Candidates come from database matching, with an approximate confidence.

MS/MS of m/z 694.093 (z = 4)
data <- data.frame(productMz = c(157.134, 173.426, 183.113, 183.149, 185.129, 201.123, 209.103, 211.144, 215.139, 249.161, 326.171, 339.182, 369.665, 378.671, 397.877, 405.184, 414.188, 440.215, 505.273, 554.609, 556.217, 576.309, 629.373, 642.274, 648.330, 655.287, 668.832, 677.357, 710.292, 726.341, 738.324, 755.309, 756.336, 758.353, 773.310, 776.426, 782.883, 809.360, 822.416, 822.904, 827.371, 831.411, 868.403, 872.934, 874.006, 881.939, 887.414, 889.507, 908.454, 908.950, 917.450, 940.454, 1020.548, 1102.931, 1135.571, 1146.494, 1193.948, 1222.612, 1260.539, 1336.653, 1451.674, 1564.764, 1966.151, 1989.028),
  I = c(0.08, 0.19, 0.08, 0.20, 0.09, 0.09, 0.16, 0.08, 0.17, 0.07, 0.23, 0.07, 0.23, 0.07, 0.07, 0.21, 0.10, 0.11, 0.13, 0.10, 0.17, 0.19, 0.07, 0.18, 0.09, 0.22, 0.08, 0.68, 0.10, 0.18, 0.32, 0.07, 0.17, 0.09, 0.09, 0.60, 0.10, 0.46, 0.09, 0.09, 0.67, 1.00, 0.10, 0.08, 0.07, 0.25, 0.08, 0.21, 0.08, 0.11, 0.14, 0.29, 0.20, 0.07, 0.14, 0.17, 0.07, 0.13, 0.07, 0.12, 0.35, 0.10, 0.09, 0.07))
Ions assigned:
505.273 y4
576.309 y5 +A
677.357 y6 +T
339.182 y6^2
776.426 y7 +V
889.507 y8 +I
1020.548 y9 +M
1135.571 y10 +D
1222.612 y11 +S
1336.653 y12 +N
668.832 y12^2
1451.674 y13 +D
726.341 y13^2
1564.764 y14 +I
782.883 y14^2
831.411 y15^2 +P
554.609 y15^3
881.939 y16^2 +T
917.450 y17^2 +A
209.103 b2 +AH
556.217 b5 +TDM
655.287 b6 +V
756.336 b7 +T
378.671 b7^2
827.371 b8 +A
414.188 b8^2
940.454 b9 +I
822.904 y15-NH3^2
872.934 y16-H2O^2
908.454 y17-H2O^2
738.324 b7-H2O
369.665 b7-H2O^2
809.360 b8-H2O
405.184 b8-H2O^2
868.403 b17-H2O^2
157.134 int AI-CO
183.113 int VT-H2O
183.149 int PI-CO
185.129 int AI
201.123 int VT
211.144 int PI
326.171 int PID
440.215 int PIDN
642.274 int PIDNSD
908.950 y17-H2O^2 M+1
Suggested sequence: AHTDMVTAIATPIDNSDMIVTASRDK
Confidence: high
Modified residues: none | Elemental formula: C115H193N33O42S2 | Monoisotopic mass: 2772.3422 Da | Bonds covered: 19 of 25 | Observed mass: 2772.343 Da

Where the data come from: Digestion: trypsin. Tandem mass spectra were obtained on Orbitrap Fusion by means of HCD fragmentation.